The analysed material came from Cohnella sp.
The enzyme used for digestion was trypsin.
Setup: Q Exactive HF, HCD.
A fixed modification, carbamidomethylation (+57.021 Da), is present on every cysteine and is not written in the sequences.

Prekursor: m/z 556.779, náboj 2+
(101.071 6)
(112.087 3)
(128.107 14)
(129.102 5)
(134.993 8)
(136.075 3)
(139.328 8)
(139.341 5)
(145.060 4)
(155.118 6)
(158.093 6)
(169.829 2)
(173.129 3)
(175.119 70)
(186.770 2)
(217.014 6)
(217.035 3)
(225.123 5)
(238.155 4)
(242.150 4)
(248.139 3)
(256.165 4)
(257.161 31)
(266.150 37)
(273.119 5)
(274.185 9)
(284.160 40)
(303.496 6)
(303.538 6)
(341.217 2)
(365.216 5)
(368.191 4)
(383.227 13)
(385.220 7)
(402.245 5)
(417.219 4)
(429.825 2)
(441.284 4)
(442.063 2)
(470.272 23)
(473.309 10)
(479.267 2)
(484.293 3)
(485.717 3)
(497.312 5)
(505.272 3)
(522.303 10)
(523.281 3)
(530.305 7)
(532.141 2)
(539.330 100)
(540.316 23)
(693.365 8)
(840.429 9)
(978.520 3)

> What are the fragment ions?
y1 +R 175.119 | y3 +NQ 417.219 | y4 +I 530.305 | y5 +Y 693.365 | y6 +F 840.429 | b2 +SG 145.060 | b3 +Q 273.119 | y1-17 158.093 | imm Q 101.071 | imm R-17 112.087 | imm Y 136.075

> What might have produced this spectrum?
* SGQFYINQR, probability 0.99

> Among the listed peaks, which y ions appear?
y1, y3, y4, y5 and y6.

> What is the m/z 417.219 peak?
That peak, m/z 417.219, is y3: the last 3 residues (NQR), charge 1+.

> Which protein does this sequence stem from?
Small ribosomal subunit protein uS2 (rpsB, A0ABT6THJ5, Cohnella hashimotonis), residues 87 to 95.

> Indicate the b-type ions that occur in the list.
b2 and b3.